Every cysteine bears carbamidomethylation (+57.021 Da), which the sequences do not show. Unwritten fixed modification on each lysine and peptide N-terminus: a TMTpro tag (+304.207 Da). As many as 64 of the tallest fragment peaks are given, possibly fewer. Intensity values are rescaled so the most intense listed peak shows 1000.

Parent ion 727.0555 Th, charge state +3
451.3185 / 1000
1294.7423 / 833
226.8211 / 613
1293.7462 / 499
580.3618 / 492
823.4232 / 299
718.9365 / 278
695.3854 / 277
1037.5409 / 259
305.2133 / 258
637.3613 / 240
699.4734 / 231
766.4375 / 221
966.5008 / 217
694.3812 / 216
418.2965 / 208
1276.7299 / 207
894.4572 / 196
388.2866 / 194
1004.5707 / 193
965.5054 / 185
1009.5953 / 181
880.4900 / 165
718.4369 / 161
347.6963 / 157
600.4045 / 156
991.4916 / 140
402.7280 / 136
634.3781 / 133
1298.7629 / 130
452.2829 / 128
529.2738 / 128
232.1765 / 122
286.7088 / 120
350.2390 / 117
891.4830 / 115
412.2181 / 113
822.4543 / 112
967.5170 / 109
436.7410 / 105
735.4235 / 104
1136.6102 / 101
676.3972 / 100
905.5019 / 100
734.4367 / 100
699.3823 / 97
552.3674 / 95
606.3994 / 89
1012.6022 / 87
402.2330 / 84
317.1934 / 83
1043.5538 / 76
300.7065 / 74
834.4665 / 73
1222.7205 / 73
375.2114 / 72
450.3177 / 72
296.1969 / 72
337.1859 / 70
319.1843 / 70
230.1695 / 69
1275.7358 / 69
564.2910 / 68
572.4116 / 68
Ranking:
1. IN(deam)TTSSQVYNWEK, probability 0.95
Modifications: deamidation on N2; Monoisotopic mass: 2178.1454 Da; Explained intensity: 29%; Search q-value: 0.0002; Protein: Aconitate hydratase (acnA, Q6MIH9); Taxon: Bdellovibrio bacteriovorus
Assignments:
451.3185 / 1000 [y_1]
1294.7423 / 833 [?]
226.8211 / 613 [?]
1293.7462 / 499 [?]
580.3618 / 492 [y_2]
823.4232 / 299 [?]
718.9365 / 278 [?]
695.3854 / 277 [?]
1037.5409 / 259 [b_7]
305.2133 / 258 [cleaved tag]
637.3613 / 240 [?]
699.4734 / 231 [?]
766.4375 / 221 [y_3]
966.5008 / 217 [?]
694.3812 / 216 [?]
418.2965 / 208 [b_1]
1276.7299 / 207 [?]
894.4572 / 196 [?]
388.2866 / 194 [?]
1004.5707 / 193 [?]
965.5054 / 185 [?]
1009.5953 / 181 [?]
880.4900 / 165 [y_4]
718.4369 / 161 [?]
347.6963 / 157 [?]
600.4045 / 156 [?]
991.4916 / 140 [?]
402.7280 / 136 [?]
634.3781 / 133 [b_3]
1298.7629 / 130 [?]
452.2829 / 128 [?]
529.2738 / 128 [?]
232.1765 / 122 [?]
286.7088 / 120 [?]
350.2390 / 117 [?]
891.4830 / 115 [b_6-H2O]
412.2181 / 113 [?]
822.4543 / 112 [b_5]
967.5170 / 109 [?]
436.7410 / 105 [?]
735.4235 / 104 [b_4]
1136.6102 / 101 [b_8]
676.3972 / 100 [?]
905.5019 / 100 [?]
734.4367 / 100 [?]
699.3823 / 97 [?]
552.3674 / 95 [?]
606.3994 / 89 [?]
1012.6022 / 87 [?]
402.2330 / 84 [?]
317.1934 / 83 [?]
1043.5538 / 76 [y_5]
300.7065 / 74 [?]
834.4665 / 73 [?]
1222.7205 / 73 [?]
375.2114 / 72 [y_3-NH3²⁺]
450.3177 / 72 [?]
296.1969 / 72 [?]
337.1859 / 70 [?]
319.1843 / 70 [?]
230.1695 / 69 [?]
1275.7358 / 69 [?]
564.2910 / 68 [?]
572.4116 / 68 [?]

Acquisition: Proteins were cut into peptides with trypsin. Measurements were performed with Orbitrap Fusion Lumos as the instrument.